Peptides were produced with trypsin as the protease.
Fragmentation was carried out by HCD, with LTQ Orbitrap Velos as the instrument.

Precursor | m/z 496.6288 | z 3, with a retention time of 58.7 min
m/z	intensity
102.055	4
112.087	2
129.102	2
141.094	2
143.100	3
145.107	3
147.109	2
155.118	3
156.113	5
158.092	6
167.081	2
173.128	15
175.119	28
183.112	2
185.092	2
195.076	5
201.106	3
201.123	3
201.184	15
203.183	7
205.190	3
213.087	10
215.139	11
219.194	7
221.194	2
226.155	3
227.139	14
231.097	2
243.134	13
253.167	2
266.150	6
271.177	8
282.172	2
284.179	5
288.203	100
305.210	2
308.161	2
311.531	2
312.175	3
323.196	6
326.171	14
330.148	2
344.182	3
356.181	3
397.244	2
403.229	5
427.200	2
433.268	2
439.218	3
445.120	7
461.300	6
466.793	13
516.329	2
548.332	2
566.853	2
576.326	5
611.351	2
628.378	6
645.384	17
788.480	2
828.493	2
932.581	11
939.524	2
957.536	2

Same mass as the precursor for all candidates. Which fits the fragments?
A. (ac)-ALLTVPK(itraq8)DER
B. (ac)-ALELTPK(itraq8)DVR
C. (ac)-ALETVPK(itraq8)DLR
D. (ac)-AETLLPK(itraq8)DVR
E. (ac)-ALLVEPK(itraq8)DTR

Option C. Matched fragment ions of the b and y series: 2 for A, 4 for B, 9 for C, 2 for D and 2 for E.

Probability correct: 0.99
Fragment ions:
288.203  y2
175.119  y1
645.384  int. PK(itraq8)D
173.128  int. TV-28
326.171  int. LET-18
227.139  b2
243.134  int. LE
466.793  y5(2+)
215.139  int. LE-28
932.581  y5
213.087  int. ET-18
271.177  y2-17
158.092  y1-17
403.229  y3
102.055  imm E
439.218  b4-18
356.181  b3
201.123  int. TV
344.182  int. LET
548.332  int. K(itraq8)D
231.097  int. ET
516.329  y6(2+)
305.210  cleaved tag
183.112  int. TV-18
112.087  imm R-17
566.853  y7(2+)